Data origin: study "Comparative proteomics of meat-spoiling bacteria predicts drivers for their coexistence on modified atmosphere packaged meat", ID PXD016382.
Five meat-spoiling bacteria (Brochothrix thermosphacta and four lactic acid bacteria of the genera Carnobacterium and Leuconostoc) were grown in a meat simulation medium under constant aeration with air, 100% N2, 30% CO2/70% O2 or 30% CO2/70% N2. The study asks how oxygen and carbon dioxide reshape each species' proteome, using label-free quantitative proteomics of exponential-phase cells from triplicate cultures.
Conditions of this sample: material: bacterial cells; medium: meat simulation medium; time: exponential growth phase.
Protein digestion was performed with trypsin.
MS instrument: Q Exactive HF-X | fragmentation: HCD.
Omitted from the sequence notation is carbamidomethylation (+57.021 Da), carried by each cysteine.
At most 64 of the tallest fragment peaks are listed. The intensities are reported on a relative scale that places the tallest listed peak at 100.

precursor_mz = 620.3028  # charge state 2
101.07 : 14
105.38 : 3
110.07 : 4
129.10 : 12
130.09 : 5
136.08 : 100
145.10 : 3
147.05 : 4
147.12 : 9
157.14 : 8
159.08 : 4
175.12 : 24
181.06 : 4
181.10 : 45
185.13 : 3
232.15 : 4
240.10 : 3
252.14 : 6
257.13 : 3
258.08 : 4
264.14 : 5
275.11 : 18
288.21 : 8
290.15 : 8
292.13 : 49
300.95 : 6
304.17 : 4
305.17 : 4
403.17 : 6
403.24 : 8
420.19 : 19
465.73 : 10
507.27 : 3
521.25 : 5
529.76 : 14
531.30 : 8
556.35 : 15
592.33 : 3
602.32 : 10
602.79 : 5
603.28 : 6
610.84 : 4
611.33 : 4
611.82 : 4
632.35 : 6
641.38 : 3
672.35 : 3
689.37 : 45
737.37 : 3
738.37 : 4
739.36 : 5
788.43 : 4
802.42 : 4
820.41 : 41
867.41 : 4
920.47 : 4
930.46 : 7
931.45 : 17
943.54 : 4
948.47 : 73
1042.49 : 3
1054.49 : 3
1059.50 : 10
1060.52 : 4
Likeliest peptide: YQQMGTQIDR
How sure: very strong, 99%
PTMs: none | Calculated monoisotopic mass: 1238.5714 Da | Error: +15.9 ppm | Backbone bonds with an ion: 8 of 9 | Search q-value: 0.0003 | Source protein: Toxic anion resistance protein (yaaN, A0A1D2LUV1) | Organism: Brochothrix thermosphacta | Precursor neutral mass: 1238.591 Da | Residues whose order the peaks leave open: Y1-Q2
Interpreted peaks: y1 175.12 | y2 290.15 | y3 403.24 | y4 531.30 | y5 632.35 | y6 689.37 | y7 820.41 | y8 948.47 | b2 292.13 | b3 420.19 | y6-NH3 672.35 | y8-H2O 930.46 | y8-NH3 931.45 | y8-H2O^2+ 465.73 | y9-NH3 1059.50 | y9-H2O^2+ 529.76 | b2-NH3 275.11 | b3-NH3 403.17 | a2 264.14 | int(GT) 159.08 | int(QQ) 257.13 | imm. Q 101.07 | imm. Y 136.08